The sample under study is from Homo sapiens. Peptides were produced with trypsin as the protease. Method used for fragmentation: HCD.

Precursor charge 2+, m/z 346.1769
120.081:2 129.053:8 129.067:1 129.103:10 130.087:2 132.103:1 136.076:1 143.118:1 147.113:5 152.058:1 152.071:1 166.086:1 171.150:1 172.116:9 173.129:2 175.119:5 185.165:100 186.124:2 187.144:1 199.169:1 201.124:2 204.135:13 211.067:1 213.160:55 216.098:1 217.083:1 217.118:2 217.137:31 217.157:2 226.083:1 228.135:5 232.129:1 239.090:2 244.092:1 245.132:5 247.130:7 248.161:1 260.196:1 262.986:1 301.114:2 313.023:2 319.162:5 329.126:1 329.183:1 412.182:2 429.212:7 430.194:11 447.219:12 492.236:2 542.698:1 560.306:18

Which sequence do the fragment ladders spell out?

The 2+ precursor ion, m/z 346.1769, has neutral mass 690.339 Da.

y series, reading in from the C-terminus, initial value water plus a proton (19.018):
y1 147.113: +128.095 = K
y2 204.135: +57.022 = G
y3 319.162: +115.027 = D
y4 447.219: +128.057 = Q
y5 560.306: +113.087 = L/I
From the end of the y ladder to the whole peptide (MH+): 131.04 = M

For the matched peptide, MIQDGK, the calculated mass is 690.337 Da. These steps cannot tell L from I.

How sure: 99%
Peak annotations: 129.103 y1-H2O | 130.087 y1-NH3 | 147.113 y1 | 186.124 y2-H2O | 204.135 y2 | 217.137 a2 | 245.132 b2 | 301.114 QDG internal | 319.162 y3 | 429.212 y4-H2O | 430.194 y4-NH3 | 447.219 y4 | 560.306 y5